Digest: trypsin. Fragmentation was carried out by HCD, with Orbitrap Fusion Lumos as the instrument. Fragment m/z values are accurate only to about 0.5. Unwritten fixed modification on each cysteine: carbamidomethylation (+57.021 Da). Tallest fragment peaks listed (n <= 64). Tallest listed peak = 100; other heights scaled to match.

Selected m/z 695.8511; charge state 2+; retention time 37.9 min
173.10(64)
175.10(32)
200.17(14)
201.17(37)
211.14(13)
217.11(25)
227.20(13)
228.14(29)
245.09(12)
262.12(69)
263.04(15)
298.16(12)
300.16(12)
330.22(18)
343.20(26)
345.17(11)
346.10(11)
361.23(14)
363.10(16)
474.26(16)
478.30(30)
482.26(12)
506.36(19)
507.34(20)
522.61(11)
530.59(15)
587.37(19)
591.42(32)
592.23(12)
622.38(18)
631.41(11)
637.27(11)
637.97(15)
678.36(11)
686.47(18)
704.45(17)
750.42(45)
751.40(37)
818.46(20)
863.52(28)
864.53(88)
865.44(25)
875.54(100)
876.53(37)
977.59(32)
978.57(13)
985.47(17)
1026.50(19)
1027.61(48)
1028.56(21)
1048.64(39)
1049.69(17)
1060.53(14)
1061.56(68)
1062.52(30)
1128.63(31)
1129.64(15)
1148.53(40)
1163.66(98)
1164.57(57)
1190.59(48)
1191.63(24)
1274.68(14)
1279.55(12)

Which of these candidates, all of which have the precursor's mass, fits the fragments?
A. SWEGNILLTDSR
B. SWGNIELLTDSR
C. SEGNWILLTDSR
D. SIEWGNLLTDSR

Choose D, SIEWGNLLTDSR.

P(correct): 99%
Peak identities:
- y1, 175.10
- y2, 262.12
- y4, 478.30
- y5, 591.42
- y6, 704.45
- y7, 818.46
- y8, 875.54
- y9, 1061.56
- y10, 1190.59
- b2, 201.17
- b3, 330.22
- y2-NH3, 245.09
- a2, 173.10
- y5 iso1, 592.23
- y8 iso1, 876.53
- y9 iso1, 1062.52
- y10 iso1, 1191.63